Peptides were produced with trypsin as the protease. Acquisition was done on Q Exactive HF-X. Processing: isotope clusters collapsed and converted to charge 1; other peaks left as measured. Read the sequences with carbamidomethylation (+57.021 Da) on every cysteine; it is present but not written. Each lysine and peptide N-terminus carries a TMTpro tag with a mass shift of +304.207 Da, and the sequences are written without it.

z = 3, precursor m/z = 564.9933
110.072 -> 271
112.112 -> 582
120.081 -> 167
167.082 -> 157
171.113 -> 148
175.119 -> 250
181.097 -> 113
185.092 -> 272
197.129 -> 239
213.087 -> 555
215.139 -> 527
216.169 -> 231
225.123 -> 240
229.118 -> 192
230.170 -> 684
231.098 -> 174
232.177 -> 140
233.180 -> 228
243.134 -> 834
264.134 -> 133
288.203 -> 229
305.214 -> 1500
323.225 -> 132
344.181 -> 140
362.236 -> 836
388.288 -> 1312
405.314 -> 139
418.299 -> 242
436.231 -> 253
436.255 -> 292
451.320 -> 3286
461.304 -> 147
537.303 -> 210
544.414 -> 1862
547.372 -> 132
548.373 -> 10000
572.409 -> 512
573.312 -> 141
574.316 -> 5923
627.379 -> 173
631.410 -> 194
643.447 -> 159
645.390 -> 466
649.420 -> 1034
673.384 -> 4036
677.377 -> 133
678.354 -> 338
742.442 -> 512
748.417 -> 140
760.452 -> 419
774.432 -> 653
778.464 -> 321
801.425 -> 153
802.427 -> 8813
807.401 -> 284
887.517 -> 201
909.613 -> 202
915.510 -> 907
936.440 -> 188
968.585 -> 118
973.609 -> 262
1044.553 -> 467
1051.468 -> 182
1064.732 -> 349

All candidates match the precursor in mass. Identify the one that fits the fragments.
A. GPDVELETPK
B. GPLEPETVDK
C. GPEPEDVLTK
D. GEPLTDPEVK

Candidate A.

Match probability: 0.99
Annotation: 185.092 -> int PD-CO; 213.087 -> int PD; 215.139 -> int EL-CO; 225.123 -> int EL-H2O; 229.118 -> int VE; 231.098 -> int ET; 243.134 -> int EL; 305.214 -> intact tag; 344.181 -> int LET; 362.236 -> b1; 451.320 -> y1; 548.373 -> y2; 574.316 -> b3; 631.410 -> y3-H2O; 645.390 -> a4; 649.420 -> y3; 673.384 -> b4; 760.452 -> y4-H2O; 774.432 -> a5; 778.464 -> y4; 802.427 -> b5; 887.517 -> a6; 915.510 -> b6; 1044.553 -> b7